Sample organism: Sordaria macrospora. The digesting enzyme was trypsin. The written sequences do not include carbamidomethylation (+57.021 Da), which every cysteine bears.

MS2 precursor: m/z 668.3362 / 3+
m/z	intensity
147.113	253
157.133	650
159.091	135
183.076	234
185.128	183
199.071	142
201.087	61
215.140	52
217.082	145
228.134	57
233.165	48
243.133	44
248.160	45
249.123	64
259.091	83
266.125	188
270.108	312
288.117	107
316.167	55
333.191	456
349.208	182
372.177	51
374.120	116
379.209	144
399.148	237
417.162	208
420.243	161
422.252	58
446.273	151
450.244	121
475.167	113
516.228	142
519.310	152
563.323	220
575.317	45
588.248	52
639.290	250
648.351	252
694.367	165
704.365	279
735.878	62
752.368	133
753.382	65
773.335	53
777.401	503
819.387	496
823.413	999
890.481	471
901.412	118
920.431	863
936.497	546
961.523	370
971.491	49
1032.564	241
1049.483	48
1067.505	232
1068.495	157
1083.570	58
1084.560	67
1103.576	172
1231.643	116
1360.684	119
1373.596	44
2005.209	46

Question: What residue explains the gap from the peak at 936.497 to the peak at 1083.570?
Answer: The distance between the peaks is 147.073, which fits the residue mass of phenylalanine (F), 147.068.

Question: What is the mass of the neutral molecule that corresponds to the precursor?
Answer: The value is 2001.987 Da, the product of (m/z − 1.00728) and 3.

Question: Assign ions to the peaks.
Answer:
* 147.113 = y1
* 157.133 = a2
* 159.091 = immonium W
* 185.128 = b2
* 199.071 = internal-TD-H2O
* 215.140 = internal-EL-CO
* 217.082 = internal-TD
* 243.133 = internal-EL
* 249.123 = internal-FT
* 259.091 = internal-EE
* 266.125 = internal-AGH
* 316.167 = y2-NH3
* 333.191 = y2
* 372.177 = internal-EEL
* 374.120 = internal-DEE
* 379.209 = internal-IAGH
* 422.252 = a5
* 446.273 = y3
* 450.244 = b5
* 475.167 = internal-TDEE
* 563.323 = b6
* 575.317 = y4
* 694.367 = b7
* 704.365 = y5
* 819.387 = y6
* 823.413 = b8
* 920.431 = y7
* 936.497 = b9
* 1049.483 = y8-H2O
* 1067.505 = y8
* 1083.570 = b10

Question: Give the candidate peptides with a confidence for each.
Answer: AIAGHLMELFTDEELWK 99%

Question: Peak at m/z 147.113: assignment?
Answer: The signal at m/z 147.113 is annotated y1: the last residue (K), charge 1+.